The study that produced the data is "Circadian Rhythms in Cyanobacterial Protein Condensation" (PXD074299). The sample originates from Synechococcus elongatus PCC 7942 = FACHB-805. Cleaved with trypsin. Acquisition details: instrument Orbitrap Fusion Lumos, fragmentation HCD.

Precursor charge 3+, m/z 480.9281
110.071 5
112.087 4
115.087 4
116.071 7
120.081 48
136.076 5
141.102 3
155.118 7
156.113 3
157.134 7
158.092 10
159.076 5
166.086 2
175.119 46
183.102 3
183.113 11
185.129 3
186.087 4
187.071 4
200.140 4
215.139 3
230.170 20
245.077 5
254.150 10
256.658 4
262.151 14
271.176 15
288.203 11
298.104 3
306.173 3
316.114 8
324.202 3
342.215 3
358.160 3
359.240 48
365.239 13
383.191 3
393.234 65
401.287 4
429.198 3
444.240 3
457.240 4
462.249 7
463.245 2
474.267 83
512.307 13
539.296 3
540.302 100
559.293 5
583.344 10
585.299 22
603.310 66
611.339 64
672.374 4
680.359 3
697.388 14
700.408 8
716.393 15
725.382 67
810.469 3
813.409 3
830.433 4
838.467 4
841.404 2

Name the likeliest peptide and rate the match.
[+229.1629]-YFANLEDAIR - very strong, 99%

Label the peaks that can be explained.
540.302,b2
474.267,y4
725.382,b4
603.310,y5
393.234,b1
611.339,b3
120.081,immonium F
359.240,y3
175.119,y1
585.299,y5-H2O
230.170,tag ion
716.393,y6
271.176,y2-NH3
697.388,a4
512.307,a2
365.239,a1
288.203,y2
158.092,y1-NH3
583.344,a3
316.114,int(EDA)
157.134,int(AI-CO)
159.076,int(DA-CO)
136.076,immonium Y
245.077,int(ED)
838.467,b5
187.071,int(DA)
830.433,y7
457.240,y4-NH3
186.087,int(AN)
112.087,immonium R-NH3
185.129,int(AI)
342.215,y3-NH3
813.409,y7-NH3
810.469,a5
358.160,int(LED)
429.198,int(LEDA)
298.104,int(EDA-H2O)

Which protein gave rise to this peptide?
DNA-directed RNA polymerase subunit gamma (rpoC1, P42079), residues 533 to 542; the same sequence is also encoded elsewhere (other genes: 1).